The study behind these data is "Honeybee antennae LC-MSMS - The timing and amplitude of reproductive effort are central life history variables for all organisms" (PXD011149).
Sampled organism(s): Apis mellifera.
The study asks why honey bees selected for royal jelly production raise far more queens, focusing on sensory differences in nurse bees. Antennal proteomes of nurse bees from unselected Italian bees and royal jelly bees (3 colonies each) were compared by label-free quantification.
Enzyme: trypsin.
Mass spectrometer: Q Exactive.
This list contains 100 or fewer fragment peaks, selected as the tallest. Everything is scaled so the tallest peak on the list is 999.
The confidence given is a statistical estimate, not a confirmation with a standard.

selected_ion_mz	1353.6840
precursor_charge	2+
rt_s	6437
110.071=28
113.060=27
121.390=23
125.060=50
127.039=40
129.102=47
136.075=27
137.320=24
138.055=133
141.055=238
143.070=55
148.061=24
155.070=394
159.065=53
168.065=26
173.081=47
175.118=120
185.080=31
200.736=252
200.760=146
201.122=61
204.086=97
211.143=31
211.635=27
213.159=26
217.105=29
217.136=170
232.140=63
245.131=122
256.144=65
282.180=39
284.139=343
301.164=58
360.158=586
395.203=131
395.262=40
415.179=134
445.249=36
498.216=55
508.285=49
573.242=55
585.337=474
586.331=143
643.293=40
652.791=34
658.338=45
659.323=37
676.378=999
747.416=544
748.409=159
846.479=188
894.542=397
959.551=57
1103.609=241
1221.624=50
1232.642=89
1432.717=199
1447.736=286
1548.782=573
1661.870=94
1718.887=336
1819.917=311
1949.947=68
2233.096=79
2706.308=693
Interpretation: MLDIPWMTGITSQEGSLVAPALYGR
Probability: 0.99
Calculated monoisotopic mass: 2705.3557 Da
Error: -0.8 ppm
Matched intensity: 57%
Bond coverage: 17 of 24
Source protein: Carboxylic ester hydrolase (408395, A0A7M7TEU3)
Residues: 335-359
Protein's organism: Apis mellifera
Residues the ladder does not order: M1-L2, I4-M7, S12-Q13, G15-S16, P20-A21
Fragment ions: 136.075 (immonium Y) | 175.118 (y(1)) | 201.122 (int. SL) | 211.143 (int. IP) | 213.159 (int. LV) | 217.136 (a(2)) | 232.140 (y(2)) | 245.131 (b(2)) | 256.144 (int. PW-CO) | 282.180 (int. PAL) | 284.139 (int. PW) | 360.158 (b(3)) | 395.203 (y(3)) | 415.179 (int. PWM) | 508.285 (y(4)) | 573.242 (int. PWMTG) | 676.378 (y(6)) | 747.416 (y(7)) | 846.479 (y(8)) | 959.551 (y(9)) | 1103.609 (y(11)) | 1232.642 (y(12)) | 1447.736 (y(14)) | 1548.782 (y(15)) | 1661.870 (y(16)) | 1718.887 (y(17)) | 1819.917 (y(18))